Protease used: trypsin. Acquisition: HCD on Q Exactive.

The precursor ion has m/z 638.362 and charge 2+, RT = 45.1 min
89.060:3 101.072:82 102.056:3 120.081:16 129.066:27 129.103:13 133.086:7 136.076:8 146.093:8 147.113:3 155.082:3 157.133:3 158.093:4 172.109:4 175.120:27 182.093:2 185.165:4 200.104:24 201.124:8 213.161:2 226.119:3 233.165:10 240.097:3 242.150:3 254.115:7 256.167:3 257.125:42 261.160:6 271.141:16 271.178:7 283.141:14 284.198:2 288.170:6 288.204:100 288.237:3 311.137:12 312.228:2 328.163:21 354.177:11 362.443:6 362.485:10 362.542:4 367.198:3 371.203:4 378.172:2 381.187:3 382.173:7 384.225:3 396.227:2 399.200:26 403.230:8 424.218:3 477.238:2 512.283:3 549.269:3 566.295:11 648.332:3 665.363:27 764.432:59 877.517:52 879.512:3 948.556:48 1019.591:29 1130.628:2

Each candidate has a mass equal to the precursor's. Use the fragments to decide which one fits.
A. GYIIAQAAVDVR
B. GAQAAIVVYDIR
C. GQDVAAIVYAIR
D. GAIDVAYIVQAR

B fits best.

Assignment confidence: 99%
Matched peaks:
m/z 288.20: y2
m/z 101.07: a2
m/z 764.43: y6
m/z 877.52: y7
m/z 948.56: y8
m/z 257.13: b3
m/z 1019.59: y9
m/z 665.36: y5
m/z 175.12: y1
m/z 129.07: b2
m/z 399.20: b5
m/z 200.10: internal AQ
m/z 328.16: b4
m/z 271.14: internal AQA
m/z 311.14: b4-NH3
m/z 566.30: y4
m/z 136.08: Y immonium
m/z 403.23: y3
m/z 382.17: b5-NH3
m/z 271.18: y2-NH3
m/z 371.20: a5
m/z 185.17: internal IV-CO
m/z 172.11: internal AQ-CO
m/z 158.09: y1-NH3
m/z 381.19: b5-H2O
m/z 549.27: y4-NH3
m/z 384.23: internal QAAI
m/z 512.28: b6
m/z 240.10: b3-NH3
m/z 648.33: y5-NH3
m/z 256.17: internal AAI
m/z 284.20: internal AIV
m/z 312.23: internal IVV
m/z 213.16: internal IV
m/z 477.24: internal VVYD
m/z 1130.63: y10-NH3